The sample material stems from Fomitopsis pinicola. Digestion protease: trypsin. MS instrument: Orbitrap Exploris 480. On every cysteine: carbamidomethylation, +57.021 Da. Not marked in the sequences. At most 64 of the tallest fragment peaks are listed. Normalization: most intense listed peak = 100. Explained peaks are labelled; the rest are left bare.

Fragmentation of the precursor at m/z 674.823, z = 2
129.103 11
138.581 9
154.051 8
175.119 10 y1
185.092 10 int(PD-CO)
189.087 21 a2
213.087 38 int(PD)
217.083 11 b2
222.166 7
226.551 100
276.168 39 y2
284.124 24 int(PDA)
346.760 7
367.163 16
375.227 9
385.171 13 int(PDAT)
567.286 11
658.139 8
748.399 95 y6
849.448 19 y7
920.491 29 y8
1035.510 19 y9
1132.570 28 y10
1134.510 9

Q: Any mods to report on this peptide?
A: None.

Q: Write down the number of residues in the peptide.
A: 12 residues.

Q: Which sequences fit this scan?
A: SEPDATPLFDTR (prob. 0.99)